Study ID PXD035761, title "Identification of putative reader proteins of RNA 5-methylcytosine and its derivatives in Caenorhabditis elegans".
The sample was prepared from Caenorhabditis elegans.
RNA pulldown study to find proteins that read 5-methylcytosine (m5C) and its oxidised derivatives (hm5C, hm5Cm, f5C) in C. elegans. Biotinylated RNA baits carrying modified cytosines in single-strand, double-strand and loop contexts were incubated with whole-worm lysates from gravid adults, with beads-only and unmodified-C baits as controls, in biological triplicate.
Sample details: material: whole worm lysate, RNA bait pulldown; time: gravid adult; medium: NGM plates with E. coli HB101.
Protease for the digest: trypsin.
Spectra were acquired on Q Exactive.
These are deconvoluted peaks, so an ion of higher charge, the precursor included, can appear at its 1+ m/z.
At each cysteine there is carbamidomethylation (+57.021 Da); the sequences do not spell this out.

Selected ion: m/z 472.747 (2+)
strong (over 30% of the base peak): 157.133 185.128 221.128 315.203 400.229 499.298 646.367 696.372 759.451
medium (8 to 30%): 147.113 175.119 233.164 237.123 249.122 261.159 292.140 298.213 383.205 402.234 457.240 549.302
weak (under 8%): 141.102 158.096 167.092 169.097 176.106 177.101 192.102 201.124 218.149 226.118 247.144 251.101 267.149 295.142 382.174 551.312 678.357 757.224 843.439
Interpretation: TFFFSPAK (near certain)
Molecular formula: C48H65N9O11
Intensity explained: 38%
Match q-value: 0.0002
From protein: Extracellular serine/threonine protein kinase CeFam20 (famk-1, Q9XTW2)
Protein positions: 258-265
Species: Caenorhabditis elegans
Measured neutral mass: 943.479 Da
Order not shown by the fragments: none
What each peak is:
| m/z | ion |
|---|---|
| 147.113 | y1+ |
| 201.124 | y2-NH3+ |
| 218.149 | y2+ |
| 221.128 | a2+ |
| 249.122 | b2+ |
| 315.203 | y3+ |
| 382.174 | internal FFS |
| 402.234 | y4+ |
| 549.302 | y5+ |
| 678.357 | y6-H2O+ |
| 696.372 | y6+ |
| 843.439 | y7+ |